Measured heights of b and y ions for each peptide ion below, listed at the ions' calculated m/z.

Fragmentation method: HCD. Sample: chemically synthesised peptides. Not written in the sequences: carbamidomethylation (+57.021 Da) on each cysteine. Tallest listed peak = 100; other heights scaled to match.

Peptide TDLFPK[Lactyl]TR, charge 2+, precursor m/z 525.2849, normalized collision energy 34
175.119  8 = y1
217.082  27 = b2
276.167  2 = y2
287.171  12 = y4++
330.166  19 = b3
360.706  2 = y5++
476.283  3 = y3
477.234  1 = b4
573.336  100 = y4
720.404  30 = y5
833.488  18 = y6
948.515  4 = y7

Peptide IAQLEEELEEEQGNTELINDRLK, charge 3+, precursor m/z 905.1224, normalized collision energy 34
147.113  9 = y1
185.128  38 = b2
260.197  8 = y2
313.187  100 = b3
416.298  39 = y3
426.271  9 = b4
436.272  3 = y7++
531.325  13 = y4
551.317  3 = y9++
555.314  3 = b5
636.849  12 = y11++
645.368  71 = y5
684.356  5 = b6
700.878  8 = y12++
758.452  47 = y6
765.400  11 = y13++
813.399  10 = b7
829.921  26 = y14++
871.536  45 = y7
894.442  38 = y15++
926.483  2 = b8
950.984  36 = y16++
1000.579  30 = y8
1015.505  28 = y17++
1055.526  3 = b9
1080.027  32 = y18++
1101.626  29 = y9
1144.548  45 = y19++
1201.090  38 = y20++
1215.669  16 = y10
1265.119  6 = y21++
1272.691  67 = y11
1300.638  11 = y22++
1400.749  28 = y12
1498.691  3 = b13
1529.792  23 = y13
1658.834  19 = y14
1787.877  10 = y15
1900.961  4 = y16

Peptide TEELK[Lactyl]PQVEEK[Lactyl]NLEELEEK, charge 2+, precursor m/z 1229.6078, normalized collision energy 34
147.113  6 = y1
231.098  44 = b2
276.155  11 = y2
360.140  100 = b3
405.198  5 = y3
473.224  33 = b4
518.282  9 = y4
647.325  13 = y5
673.340  6 = b5
776.367  11 = y6
889.451  9 = y7
893.441  7 = y14++
898.452  8 = b7
993.499  10 = y15++
1003.494  16 = y8
1203.610  12 = y9
1332.653  9 = y10
1461.696  16 = y11
1560.764  14 = y12
1785.875  58 = y14

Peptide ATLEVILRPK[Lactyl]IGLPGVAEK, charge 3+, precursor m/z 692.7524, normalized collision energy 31
147.113  26 = y1
276.155  7 = y2
286.176  4 = b3
300.671  4 = y6++
347.193  13 = y3
357.213  29 = y7++
415.219  19 = b4
446.261  15 = y4
503.282  2 = y5
514.287  13 = b5
542.324  2 = y10++
590.850  20 = y11++
600.335  75 = y6
668.901  7 = y12++
725.443  46 = y13++
770.441  14 = y8
781.985  62 = y14++
831.519  100 = y15++
865.532  3 = b16++
883.525  6 = y9
896.041  61 = y16++
896.556  54 = b8
952.583  39 = y17++
1180.694  7 = y11
1449.879  3 = y13

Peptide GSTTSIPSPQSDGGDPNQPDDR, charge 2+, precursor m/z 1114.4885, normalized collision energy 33
175.119  19 = y1
290.146  19 = y2
502.226  21 = y4
749.314  16 = y14++
841.380  100 = y7
1070.450  22 = y10
1272.509  12 = y12
1497.620  16 = y14
1681.705  46 = y16

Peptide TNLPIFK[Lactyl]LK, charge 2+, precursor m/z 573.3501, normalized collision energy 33
147.113  4 = y1
216.098  100 = b2
260.197  3 = y2
329.182  7 = b3
409.263  15 = y6++
460.313  11 = y3
465.805  1 = y7++
607.381  21 = y4
720.465  13 = y5
817.518  83 = y6
930.602  11 = y7

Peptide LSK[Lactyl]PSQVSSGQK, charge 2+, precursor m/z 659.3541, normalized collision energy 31
147.113  19 = y1
201.123  7 = b2
275.171  6 = y2
332.193  3 = y3
367.196  2 = y7++
401.239  9 = b3
410.712  1 = y8++
419.225  1 = y4
450.245  1 = b8++
459.238  10 = y9++
506.257  21 = y5
522.272  1 = b10++
559.296  24 = y10++
602.812  1 = y11++
605.325  9 = y6
733.384  7 = y7
812.451  1 = b7
820.416  11 = y8
917.469  100 = y9
1117.585  6 = y10

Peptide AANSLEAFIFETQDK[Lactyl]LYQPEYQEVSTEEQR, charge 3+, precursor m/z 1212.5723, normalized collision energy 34
143.081  2 = b2
175.119  13 = y1
257.124  5 = b3
303.178  18 = y2
344.156  5 = b4
432.220  13 = y3
457.241  5 = b5
561.263  7 = y4
586.283  6 = b6
657.320  7 = b7
662.310  12 = y5
747.839  9 = y12++
749.342  42 = y6
804.389  12 = b8
848.411  27 = y7
917.473  10 = b9
977.453  24 = y8
1064.541  4 = b10
1105.512  17 = y9
1107.513  5 = y17++
1193.584  3 = b11
1268.575  21 = y10
1286.588  2 = y20++
1397.618  7 = y11
1494.671  100 = y12
1537.717  2 = b14
1622.729  11 = y13
1785.793  10 = y14
1898.877  3 = y15

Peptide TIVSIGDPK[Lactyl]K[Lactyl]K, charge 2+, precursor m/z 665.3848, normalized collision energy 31
147.113  34 = y1
215.139  100 = b2
314.207  8 = b3
347.229  10 = y2
401.239  15 = b4
408.727  3 = y6++
465.269  8 = y7++
547.345  1 = y3
592.332  2 = b10++
644.398  82 = y4
759.425  4 = y5
783.425  1 = b8
816.446  48 = y6
929.530  20 = y7
1016.562  52 = y8
1115.631  25 = y9

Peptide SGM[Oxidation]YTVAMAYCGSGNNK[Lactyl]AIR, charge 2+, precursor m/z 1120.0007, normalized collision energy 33
145.061  10 = b2
175.119  100 = y1
288.203  22 = y2
292.096  65 = b3
359.240  23 = y3
455.159  13 = b4
556.207  18 = b5
844.464  30 = y7
928.390  12 = b9
988.517  64 = y9